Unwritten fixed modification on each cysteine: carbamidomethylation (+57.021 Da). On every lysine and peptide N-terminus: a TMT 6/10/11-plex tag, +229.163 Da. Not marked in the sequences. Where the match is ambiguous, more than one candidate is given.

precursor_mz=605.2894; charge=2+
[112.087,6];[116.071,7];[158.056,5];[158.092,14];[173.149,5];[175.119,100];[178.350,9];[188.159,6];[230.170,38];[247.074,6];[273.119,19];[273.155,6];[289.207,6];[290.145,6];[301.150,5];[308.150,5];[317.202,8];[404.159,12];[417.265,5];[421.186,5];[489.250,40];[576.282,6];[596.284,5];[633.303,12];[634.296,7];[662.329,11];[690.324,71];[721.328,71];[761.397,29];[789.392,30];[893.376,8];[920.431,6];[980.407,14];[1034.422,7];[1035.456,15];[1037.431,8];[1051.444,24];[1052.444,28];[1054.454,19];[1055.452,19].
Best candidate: SGDSGGVMDR - 0.99
Calculated mass: 1208.5658 Da | Precursor mass error: -1.3 ppm | Bonds covered: 8 of 9
Peak annotations: imm R-NH3 112.087, y1-NH3 158.092, y1 175.119, tag ion 230.170, int MD 247.074, y2-NH3 273.119, a1 289.207, y2 290.145, int SGGV 301.150, b1 317.202, y3-NH3 404.159, y3 421.186, b3 489.250, b4 576.282, precursor-H2O²⁺ 596.284, b5 633.303, y6 634.296, a6 662.329, b6 690.324, y7 721.328, a7 761.397, b7 789.392, y9 893.376, b8 920.431, b9 1035.456

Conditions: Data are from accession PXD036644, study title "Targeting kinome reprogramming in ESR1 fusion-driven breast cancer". Species in the dataset: Homo sapiens and Mus musculus. Sample conditions: material: patient-derived xenograft tumor; clinical group: ER-positive breast cancer; fraction: 05. Proteolytic enzyme: trypsin. MS2 spectra: HCD, acquired on LTQ Orbitrap.